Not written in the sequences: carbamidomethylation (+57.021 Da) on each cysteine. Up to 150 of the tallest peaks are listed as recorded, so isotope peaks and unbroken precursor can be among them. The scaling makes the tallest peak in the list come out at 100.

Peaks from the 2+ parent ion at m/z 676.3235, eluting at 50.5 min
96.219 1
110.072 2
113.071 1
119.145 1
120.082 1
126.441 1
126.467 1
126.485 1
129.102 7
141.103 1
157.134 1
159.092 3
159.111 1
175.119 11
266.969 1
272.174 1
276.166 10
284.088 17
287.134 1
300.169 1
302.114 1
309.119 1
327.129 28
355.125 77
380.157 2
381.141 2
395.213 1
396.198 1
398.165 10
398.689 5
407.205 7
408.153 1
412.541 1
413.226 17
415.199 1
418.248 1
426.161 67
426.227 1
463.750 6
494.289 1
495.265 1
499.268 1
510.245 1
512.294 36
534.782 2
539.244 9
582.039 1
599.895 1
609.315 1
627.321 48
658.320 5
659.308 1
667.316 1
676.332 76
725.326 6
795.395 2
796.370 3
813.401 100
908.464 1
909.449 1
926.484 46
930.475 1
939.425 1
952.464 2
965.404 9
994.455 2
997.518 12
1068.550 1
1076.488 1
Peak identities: 110.072 [imm H], 159.092 [imm W], 175.119 [y1], 272.174 [internal LW-CO], 276.166 [y2], 284.088 [b3], 300.169 [internal LW], 302.114 [internal WD], 327.129 [a4], 355.125 [b4], 395.213 [y3-H2O], 396.198 [y3-NH3], 398.165 [a5], 398.689 [y6-NH3++], 407.205 [y6++], 408.153 [b5-H2O], 413.226 [y3], 415.199 [internal LWD], 426.161 [b5], 463.750 [y7++], 494.289 [y4-H2O], 495.265 [y4-NH3], 499.268 [y8++], 512.294 [y4], 534.782 [y9++], 539.244 [b6], 609.315 [y5-H2O], 627.321 [y5], 667.316 [parent-H2O++], 725.326 [b7], 795.395 [y6-H2O], 796.370 [y6-NH3], 813.401 [y6], 909.449 [y7-NH3], 926.484 [y7], 939.425 [b9], 997.518 [y8], 1068.550 [y9], 1076.488 [b10]
Suggested sequence: [Gln->pyro-Glu]-QGDAALWDVHTR
Confidence: 0.99
Alternative assignments: none in contention
PTMs: cyclisation to pyroglutamate on the N-terminus | Monoisotopic mass: 1350.6317 Da | Precursor error: +0.6 ppm | Bonds covered: 9 of 11 | Neutral mass: 1350.632 Da | Order not shown by the fragments: Q1-D3

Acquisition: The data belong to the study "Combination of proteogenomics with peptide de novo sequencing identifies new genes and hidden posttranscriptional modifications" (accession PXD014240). Organism: Sordaria macrospora. The protease here was trypsin.